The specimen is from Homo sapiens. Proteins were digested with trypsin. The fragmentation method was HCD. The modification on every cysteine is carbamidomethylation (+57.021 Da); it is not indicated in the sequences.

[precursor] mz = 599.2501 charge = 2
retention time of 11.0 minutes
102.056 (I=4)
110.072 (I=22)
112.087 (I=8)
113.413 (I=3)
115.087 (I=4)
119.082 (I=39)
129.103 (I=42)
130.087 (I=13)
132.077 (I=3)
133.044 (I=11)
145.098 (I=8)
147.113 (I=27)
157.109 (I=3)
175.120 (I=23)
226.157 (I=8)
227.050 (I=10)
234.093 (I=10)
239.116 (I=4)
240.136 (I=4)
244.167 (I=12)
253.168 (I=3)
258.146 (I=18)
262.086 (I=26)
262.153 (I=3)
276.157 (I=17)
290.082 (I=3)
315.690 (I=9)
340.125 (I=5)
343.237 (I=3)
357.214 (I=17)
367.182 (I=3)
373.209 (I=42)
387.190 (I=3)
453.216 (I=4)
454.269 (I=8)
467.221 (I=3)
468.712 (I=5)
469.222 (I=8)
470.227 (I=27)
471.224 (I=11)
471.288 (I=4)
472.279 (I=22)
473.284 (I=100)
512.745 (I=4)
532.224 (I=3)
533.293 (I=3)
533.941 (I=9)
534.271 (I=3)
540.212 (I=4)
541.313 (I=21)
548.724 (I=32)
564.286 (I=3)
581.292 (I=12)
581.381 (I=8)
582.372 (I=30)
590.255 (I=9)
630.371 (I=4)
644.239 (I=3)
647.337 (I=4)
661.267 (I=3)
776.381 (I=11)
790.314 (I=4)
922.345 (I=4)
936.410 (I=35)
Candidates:
1. TCCENKEEK (0.99)
Mods: only the fixed ones | Chemical formula: C45H76N14O20S2 | Protein's organism: Homo sapiens | Order not fixed by the main ion series: K6-E7
Peak assignments: y1 +K at 147.113, y2 +E at 276.157, y4 +KE at 533.293, y5 +N at 647.337, y6 +E at 776.381, y7 +C at 936.410, y7^2 at 468.712, y8^2 +C at 548.724, b2 +TC at 262.086, b7 at 922.345, y1-H2O at 129.103, y1-NH3 at 130.087, y2-H2O at 258.146, y3-H2O at 387.190, y8-NH3^2 at 540.212, a2 at 234.093, Imm-E at 102.056, Imm-C(cam) at 133.044